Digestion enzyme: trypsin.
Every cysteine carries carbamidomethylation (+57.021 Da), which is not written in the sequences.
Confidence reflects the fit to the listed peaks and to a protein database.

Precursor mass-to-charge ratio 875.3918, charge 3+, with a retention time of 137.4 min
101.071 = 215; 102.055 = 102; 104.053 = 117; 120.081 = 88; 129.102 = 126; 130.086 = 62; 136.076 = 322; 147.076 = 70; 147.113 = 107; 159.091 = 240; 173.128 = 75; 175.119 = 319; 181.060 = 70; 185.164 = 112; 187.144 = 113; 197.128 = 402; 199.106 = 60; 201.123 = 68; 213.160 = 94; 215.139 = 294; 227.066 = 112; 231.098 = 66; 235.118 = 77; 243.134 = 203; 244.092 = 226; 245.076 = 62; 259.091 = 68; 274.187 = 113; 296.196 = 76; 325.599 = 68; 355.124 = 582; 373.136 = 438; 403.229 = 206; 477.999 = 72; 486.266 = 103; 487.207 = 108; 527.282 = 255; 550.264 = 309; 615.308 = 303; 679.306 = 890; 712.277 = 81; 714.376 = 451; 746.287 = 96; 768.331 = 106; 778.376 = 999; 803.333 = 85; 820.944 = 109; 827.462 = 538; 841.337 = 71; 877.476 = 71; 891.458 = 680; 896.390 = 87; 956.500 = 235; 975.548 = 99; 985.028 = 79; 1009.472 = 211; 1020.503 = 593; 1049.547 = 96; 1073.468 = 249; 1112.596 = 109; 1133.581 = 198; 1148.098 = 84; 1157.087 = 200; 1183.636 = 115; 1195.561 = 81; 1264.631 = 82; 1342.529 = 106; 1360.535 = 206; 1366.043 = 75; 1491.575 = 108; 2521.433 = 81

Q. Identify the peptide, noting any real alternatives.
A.
  EDQLDEEDKEEMLELVEM[+15.9949]EVR [99%]

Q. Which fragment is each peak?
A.
mz,ion
175.119,y1+
274.187,y2+
403.229,y3+
550.264,y4+
679.306,y5+
778.376,y6+
891.458,y7+
1020.503,y8+
1133.581,y9+
1264.631,y10+
245.076,b2+
373.136,b3+
1360.535,b11+
1491.575,b12+
746.287,b12++
486.266,y4-CH4SO+
615.308,y5-CH4SO+
714.376,y6-CH4SO+
827.462,y7-CH4SO+
956.500,y8-CH4SO+
227.066,b2-H2O+
355.124,b3-H2O+
712.277,b6-H2O+
1342.529,b11-H2O+
102.055,a1+
185.164,int(LV-CO)
213.160,int(LV)
215.139,int(LE-CO)
231.098,int(EE-CO)
243.134,int(LE)
244.092,int(DQ)
259.091,int(EE)
101.071,Imm-Q
104.053,Imm-M